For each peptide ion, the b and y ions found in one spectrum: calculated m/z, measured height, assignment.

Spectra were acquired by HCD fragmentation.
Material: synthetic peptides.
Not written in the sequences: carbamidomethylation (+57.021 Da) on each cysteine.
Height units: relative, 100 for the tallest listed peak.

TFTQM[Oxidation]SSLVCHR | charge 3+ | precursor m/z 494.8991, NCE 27
175.1190; 6.0 y1,
236.6079; 3.0 y3²⁺,
249.1234; 25.0 b2,
286.1421; 6.0 y4²⁺,
312.1779; 8.0 y2,
342.6841; 3.0 y5²⁺,
350.1711; 3.0 b3,
386.2001; 1.0 y6²⁺,
429.7162; 5.0 y7²⁺,
472.2085; 36.0 y3,
478.2296; 1.0 b4,
503.2339; 17.0 y8²⁺,
567.2631; 11.0 y9²⁺,
571.2769; 28.0 y4,
617.7870; 100.0 y10²⁺,
684.3610; 11.0 y5,
691.3212; 9.0 y11²⁺,
771.3930; 8.0 y6,
858.4250; 12.0 y7,
1005.4604; 11.0 y8

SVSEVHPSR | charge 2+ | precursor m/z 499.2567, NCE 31
175.1190; 11.0 y1,
187.1077; 30.0 b2,
248.6350; 6.0 y4²⁺,
274.1397; 9.0 b3,
298.1692; 11.0 y5²⁺,
359.2037; 54.0 y3,
362.6905; 5.0 y6²⁺,
403.1823; 14.0 b4,
406.2065; 80.0 y7²⁺,
455.7407; 4.0 y8²⁺,
496.2627; 51.0 y4,
639.3097; 12.0 b6,
724.3737; 14.0 y6,
811.4057; 100.0 y7

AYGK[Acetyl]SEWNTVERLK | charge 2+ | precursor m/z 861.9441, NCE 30
147.1128; 9.0 y1,
235.1077; 33.0 b2,
260.1969; 9.0 y2,
416.2980; 27.0 y3,
462.2347; 32.0 b4,
545.3406; 27.0 y4,
644.4090; 27.0 y5,
716.3832; 19.0 y11²⁺,
744.8939; 94.0 y12²⁺,
826.4255; 44.0 y13²⁺,
859.4996; 53.0 y7,
1045.5789; 58.0 y8,
1174.6215; 37.0 y9,
1261.6536; 100.0 y10,
1488.7805; 27.0 y12

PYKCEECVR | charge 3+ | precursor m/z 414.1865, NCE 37
175.1190; 42.0 y1,
195.1128; 4.0 b3²⁺,
261.1234; 9.0 b2,
274.1874; 15.0 y2,
389.2183; 1.0 b3,
434.2180; 42.0 y3,
490.7180; 12.0 y7²⁺,
549.2490; 1.0 b4,
563.2606; 33.0 y4,
692.3032; 30.0 y5,
852.3339; 100.0 y6,
980.4288; 6.0 y7

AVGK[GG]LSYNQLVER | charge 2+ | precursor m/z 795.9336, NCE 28
171.1128; 6.0 b2,
175.1190; 9.0 y1,
304.1616; 18.0 y2,
403.2299; 12.0 y3,
470.2722; 23.0 b4,
516.3140; 8.0 y4,
583.3562; 27.0 b5,
644.3726; 8.0 y5,
670.3882; 5.0 b6,
682.3701; 15.0 y10²⁺,
710.8808; 55.0 y11²⁺,
758.4155; 22.0 y6,
760.4150; 3.0 y12²⁺,
833.4516; 4.0 b7,
921.4789; 25.0 y7,
1008.5109; 100.0 y8,
1075.5531; 4.0 b9,
1121.5950; 89.0 y9,
1188.6372; 4.0 b10,
1287.7056; 4.0 b11,
1420.7543; 10.0 y11

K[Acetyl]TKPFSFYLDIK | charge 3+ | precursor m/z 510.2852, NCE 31
147.1128; 37.0 y1,
249.1577; 10.0 b4²⁺,
260.1969; 100.0 y2,
272.1605; 19.0 b2,
326.1892; 9.0 y5²⁺,
366.2080; 8.0 b6²⁺,
375.2238; 29.0 y3,
399.7234; 2.0 y6²⁺,
400.2554; 10.0 b3,
439.7422; 8.0 b7²⁺,
488.3079; 55.0 y4,
521.2739; 3.0 b8²⁺,
565.3000; 10.0 y9²⁺,
629.3475; 6.0 y10²⁺,
644.3766; 10.0 b5,
651.3712; 94.0 y5,
731.4086; 35.0 b6,
798.4396; 40.0 y6,
878.4771; 41.0 b7,
885.4716; 30.0 y7,
1032.5400; 5.0 y8,
1041.5404; 9.0 b8,
1129.5928; 17.0 y9,
1269.6514; 3.0 b10